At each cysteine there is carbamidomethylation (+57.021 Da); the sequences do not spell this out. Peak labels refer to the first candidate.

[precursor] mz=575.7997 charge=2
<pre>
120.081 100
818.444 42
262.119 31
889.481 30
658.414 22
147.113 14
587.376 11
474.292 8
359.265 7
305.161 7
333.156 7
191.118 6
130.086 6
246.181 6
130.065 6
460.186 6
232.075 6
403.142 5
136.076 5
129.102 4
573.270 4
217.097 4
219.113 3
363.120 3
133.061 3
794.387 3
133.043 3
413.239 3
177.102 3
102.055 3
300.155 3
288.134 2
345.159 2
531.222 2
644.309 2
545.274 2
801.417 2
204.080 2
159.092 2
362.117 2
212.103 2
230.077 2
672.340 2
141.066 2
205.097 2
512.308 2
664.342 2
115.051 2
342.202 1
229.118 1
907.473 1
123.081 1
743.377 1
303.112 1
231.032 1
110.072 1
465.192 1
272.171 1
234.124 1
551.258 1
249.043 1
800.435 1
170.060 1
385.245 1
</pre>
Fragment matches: b2 = 115.051, imm F = 120.081, y1-H2O = 129.102, y1-NH3 = 130.086, imm C(cam) = 133.043, y1 = 147.113, internal GF-CO = 177.102, internal FA-CO = 191.118, internal AC-CO = 204.080, internal GF = 205.097, internal FA = 219.113, internal LD = 229.118, internal AC = 232.075, a3 = 234.124, y2 = 246.181, b3 = 262.119, internal ALD = 300.155, internal ACA = 303.112, a4 = 305.161, b4 = 333.156, internal LDL = 342.202, internal CAL = 345.159, y3 = 359.265, internal ALDL = 413.239, internal CALD = 460.186, y4 = 474.292, y5 = 587.376, y6 = 658.414, y7-H2O = 800.435, y7-NH3 = 801.417, y7 = 818.444, y8 = 889.481
Interpretation: GGFACALDLVK 99%
Mods: only the fixed ones
Monoisotopic mass: 1149.5852 Da
Intensity explained: 83%
Bonds covered: 9 of 10
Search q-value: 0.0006
Neutral mass: 1149.585 Da
Order not shown by the fragments: none

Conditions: Origin (species): Nicotiana benthamiana. Experimental condition: material: leaf; extract: streptavidin-enriched biotinylated proteins; treatment: biotin labelling; method: Q Exactive HF, top7; pooled peak list. Enzyme used for proteolysis: trypsin. The software merged each recognised isotope cluster into one peak at charge 1.